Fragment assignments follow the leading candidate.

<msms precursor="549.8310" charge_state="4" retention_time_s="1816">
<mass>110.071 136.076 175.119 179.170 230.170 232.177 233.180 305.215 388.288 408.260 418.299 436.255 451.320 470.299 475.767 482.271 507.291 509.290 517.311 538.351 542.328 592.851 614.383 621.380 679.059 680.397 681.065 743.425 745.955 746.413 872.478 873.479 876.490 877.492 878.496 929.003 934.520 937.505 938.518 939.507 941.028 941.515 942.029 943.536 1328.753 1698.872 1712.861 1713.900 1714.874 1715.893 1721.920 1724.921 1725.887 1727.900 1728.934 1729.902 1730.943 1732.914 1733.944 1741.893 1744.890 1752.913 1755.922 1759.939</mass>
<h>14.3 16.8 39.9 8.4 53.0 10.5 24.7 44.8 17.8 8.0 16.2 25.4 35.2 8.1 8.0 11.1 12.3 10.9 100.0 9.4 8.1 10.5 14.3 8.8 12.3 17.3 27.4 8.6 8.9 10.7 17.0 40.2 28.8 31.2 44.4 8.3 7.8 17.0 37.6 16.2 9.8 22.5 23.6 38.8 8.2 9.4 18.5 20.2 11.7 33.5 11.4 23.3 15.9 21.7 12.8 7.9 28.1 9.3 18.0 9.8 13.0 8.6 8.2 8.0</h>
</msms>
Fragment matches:
136.08	imm Y
305.22	cleaved tag
408.26	a1
436.26	b1
451.32	y1
470.30	b3++
542.33	b5++
592.85	b6++
614.38	y2
743.43	y3
1328.75	y9
Call: (tmtpro)-MK(tmtpro)ASGTLREYK(tmtpro) - fairly high, 90%
Formula: C79[13C]21H169N19[15N]6O26S
Cleavages seen: 8 of 10
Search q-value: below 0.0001
Protein match: Large ribosomal subunit protein eL20 (RPL18A, Q02543)
Protein positions: 1-11
Taxon: Homo sapiens
Precursor neutral mass: 2195.295 Da

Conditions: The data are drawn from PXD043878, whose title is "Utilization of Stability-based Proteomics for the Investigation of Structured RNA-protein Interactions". The sample under study is from Homo sapiens. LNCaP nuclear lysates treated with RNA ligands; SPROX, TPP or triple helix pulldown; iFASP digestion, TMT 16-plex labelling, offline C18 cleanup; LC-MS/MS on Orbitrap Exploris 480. Recorded for this sample: strain: LNCaP; material: nuclear lysate. Proteolytic enzyme: trypsin. Instrument and fragmentation method: Orbitrap Exploris 480, HCD.